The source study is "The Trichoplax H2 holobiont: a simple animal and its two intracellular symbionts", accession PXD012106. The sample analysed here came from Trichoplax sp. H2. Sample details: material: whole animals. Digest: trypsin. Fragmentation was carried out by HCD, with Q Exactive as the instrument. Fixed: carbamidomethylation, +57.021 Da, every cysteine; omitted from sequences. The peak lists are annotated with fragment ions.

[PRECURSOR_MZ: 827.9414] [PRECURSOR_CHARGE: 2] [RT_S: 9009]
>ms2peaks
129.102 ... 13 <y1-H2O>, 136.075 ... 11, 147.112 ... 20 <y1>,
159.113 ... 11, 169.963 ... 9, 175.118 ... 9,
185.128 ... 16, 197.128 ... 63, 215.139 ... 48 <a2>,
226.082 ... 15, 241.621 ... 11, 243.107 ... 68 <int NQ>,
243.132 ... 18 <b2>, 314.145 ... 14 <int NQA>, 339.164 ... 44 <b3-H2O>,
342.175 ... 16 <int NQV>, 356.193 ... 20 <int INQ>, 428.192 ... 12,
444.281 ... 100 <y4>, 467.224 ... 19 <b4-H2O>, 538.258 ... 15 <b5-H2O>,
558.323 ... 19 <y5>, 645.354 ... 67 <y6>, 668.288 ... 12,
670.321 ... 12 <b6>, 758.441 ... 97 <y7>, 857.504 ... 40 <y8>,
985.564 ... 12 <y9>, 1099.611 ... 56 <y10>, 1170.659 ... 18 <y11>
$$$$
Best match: EINQANQVLSNPSLK
Estimated probability: 99%
Mods: none; Precursor error: -0.2 ppm; Explained intensity: 81%; Protein match: J domain-containing protein (TRIADDRAFT_19620, B3RLQ1); Observed mass: 1653.868 Da